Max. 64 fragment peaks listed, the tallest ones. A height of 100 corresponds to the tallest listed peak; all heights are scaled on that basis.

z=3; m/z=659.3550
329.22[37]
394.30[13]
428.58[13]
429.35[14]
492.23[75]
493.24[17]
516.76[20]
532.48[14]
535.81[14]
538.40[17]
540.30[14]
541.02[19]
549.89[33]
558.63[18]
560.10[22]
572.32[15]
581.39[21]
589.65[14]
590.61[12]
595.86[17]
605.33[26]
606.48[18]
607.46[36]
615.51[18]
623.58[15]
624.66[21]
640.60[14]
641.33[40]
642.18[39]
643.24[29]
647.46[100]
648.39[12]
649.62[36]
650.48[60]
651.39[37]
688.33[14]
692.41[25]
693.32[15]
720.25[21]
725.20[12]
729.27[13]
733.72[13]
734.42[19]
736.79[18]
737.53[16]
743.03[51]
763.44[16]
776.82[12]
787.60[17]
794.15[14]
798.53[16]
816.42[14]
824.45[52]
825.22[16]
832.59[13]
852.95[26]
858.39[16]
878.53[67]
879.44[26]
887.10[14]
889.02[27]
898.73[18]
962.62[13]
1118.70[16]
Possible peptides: {"LKDFPPVSTLDASLYGPR": "99%"}
Monoisotopic mass: 1975.0415 Da
Precursor mass error: +0.9 ppm
Matched intensity: 34%
Bond coverage: 8 of 17
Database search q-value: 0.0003
Source protein: Lipoxygenase (KP509_04G085300, A0A8T2V210)
Species: Ceratopteris richardii
Neutral mass: 1975.043 Da
Identified fragments: y3 (329.22) | y4 (492.23) | y5 (605.33) | y6 (692.41) | y7 (763.44) | y8 (878.53) | y13++ (688.33) | b10++ (549.89) | b11++ (607.46) | b14++ (743.03) | b15++ (824.45) | b16++ (852.95) | b10-H2O++ (541.02) | y4 iso1 (493.24) | y8 iso1 (879.44)

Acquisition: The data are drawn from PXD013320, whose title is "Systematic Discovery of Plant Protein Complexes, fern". Source organism: Ceratopteris richardii. Sample conditions: run type: fraction series; material: frond extract; extract: native extract, size exclusion chromatography. Proteins were cut into peptides with trypsin. What were the spectra measured on? Orbitrap Fusion. Fragment masses are of low resolution, good to about 0.5 m/z.